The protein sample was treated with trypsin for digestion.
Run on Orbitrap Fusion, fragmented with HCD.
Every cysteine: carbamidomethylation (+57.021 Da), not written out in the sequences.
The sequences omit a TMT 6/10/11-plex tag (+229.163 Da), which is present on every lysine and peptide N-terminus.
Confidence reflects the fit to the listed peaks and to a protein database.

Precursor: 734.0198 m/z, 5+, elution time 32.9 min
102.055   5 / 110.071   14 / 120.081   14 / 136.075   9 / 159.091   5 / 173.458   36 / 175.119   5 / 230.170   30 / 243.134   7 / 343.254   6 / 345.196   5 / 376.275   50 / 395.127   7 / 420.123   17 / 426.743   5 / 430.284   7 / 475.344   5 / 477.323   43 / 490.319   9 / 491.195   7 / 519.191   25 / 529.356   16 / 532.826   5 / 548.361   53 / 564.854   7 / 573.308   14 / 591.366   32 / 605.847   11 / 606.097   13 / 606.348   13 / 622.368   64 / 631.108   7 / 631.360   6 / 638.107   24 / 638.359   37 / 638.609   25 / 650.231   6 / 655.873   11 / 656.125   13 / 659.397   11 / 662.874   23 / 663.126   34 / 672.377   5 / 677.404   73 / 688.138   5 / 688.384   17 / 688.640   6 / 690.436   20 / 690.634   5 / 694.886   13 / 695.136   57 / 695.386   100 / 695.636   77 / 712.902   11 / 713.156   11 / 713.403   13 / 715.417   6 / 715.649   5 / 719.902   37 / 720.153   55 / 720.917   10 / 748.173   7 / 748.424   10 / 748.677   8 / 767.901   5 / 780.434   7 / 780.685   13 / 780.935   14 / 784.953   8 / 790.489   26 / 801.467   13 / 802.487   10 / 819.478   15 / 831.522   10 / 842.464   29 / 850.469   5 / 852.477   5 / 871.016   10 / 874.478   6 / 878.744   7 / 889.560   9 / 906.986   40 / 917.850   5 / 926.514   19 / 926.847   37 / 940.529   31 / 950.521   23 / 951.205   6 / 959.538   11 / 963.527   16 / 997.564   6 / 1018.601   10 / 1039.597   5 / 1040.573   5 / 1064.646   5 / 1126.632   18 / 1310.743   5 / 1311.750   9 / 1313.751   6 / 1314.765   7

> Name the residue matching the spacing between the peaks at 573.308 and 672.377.
A residue mass of 99.068, that of valine (V), matches the observed gap of 99.069.

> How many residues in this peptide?
Length: 24 residues.

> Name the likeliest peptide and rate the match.
#1 DIDVVKDPVEDELHKEVEVIEATK: 99%

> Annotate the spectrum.
102.06 → immonium E
110.07 → immonium H
230.17 → tag ion
345.20 → b1
376.28 → y1
430.28 → a2
477.32 → y2
548.36 → y3
564.85 → b6²⁺
573.31 → b3
622.37 → b7²⁺
659.40 → y4-H2O
672.38 → b4
677.40 → y4
715.42 → internal KEVE
784.95 → b10²⁺
790.49 → y5
802.49 → y10²⁺
842.46 → b11²⁺
850.47 → b16³⁺
871.02 → y11²⁺
889.56 → y6
906.99 → b12²⁺
926.51 → b18³⁺
926.85 → b18³⁺ iso1
959.54 → b19³⁺
963.53 → b13²⁺
1018.60 → y7

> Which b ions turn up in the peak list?
b1, b3, b4, b6, b7, b10, b11, b12, b13, b16, b18 and b19.

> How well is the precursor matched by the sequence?
Taking 734.0190 as the calculated m/z, the error equals +1.1 ppm.

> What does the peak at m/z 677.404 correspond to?
The peak at m/z 677.404 is the ion y4, which here means the last 4 residues (EATK), charge 1+.

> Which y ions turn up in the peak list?
y1, y2, y3, y4, y5, y6, y7, y10 and y11.